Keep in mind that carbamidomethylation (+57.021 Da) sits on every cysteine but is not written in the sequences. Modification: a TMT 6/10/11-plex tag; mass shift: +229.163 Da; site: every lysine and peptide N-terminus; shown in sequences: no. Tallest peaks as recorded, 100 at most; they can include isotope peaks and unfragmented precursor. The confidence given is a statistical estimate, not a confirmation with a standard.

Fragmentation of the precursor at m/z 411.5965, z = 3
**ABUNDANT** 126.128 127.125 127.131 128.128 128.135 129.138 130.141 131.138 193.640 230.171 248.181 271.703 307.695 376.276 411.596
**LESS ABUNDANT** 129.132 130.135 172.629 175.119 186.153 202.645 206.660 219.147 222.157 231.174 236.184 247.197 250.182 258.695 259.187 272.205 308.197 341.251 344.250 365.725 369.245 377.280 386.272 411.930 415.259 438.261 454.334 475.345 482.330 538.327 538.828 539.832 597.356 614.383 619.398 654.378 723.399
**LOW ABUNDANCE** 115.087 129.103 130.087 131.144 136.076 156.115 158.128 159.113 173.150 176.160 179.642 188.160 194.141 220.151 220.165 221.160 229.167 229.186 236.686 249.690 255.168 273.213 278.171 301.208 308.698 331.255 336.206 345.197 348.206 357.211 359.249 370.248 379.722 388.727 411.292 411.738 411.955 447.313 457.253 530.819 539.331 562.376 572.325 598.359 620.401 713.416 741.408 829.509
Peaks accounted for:
126.128  tag reporter
127.125  tag reporter
127.131  tag reporter
128.128  tag reporter
128.135  tag reporter
129.132  tag reporter
129.138  tag reporter
130.135  tag reporter
130.141  tag reporter
131.138  tag reporter
131.144  tag reporter
193.640  b1²⁺
194.141  b1²⁺ 13C
230.171  intact tag
231.174  intact tag 13C
250.182  b2²⁺
307.695  b3²⁺
308.197  b3²⁺ 13C
308.698  b3²⁺ 13C2
336.206  b4²⁺
359.249  y1-NH3
376.276  y1
377.280  y1 13C
379.722  b5²⁺
386.272  b1
411.596  p³⁺
411.930  p³⁺ 13C
475.345  y2
482.330  b2-NH3
562.376  y3
597.356  b3-NH3
598.359  b3-NH3 13C
614.383  b3
619.398  y4
620.401  y4 13C
654.378  b4-NH3
741.408  b5-NH3
Possible identities:
1. RLDGSVK | confident, 99%
Mass error: +1.8 ppm
Explained intensity: 73%
Cleavages seen: 6 of 6
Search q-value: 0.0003
Taxon: Emiliania huxleyi
Order taken from the database: none

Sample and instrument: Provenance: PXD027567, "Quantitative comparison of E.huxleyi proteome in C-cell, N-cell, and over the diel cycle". Source species: Emiliania huxleyi. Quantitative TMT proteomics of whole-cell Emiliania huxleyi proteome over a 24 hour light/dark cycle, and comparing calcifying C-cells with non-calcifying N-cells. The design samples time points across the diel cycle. Peptides were generated by digestion with trypsin. Fragmentation by HCD; spectra measured on Q Exactive HF.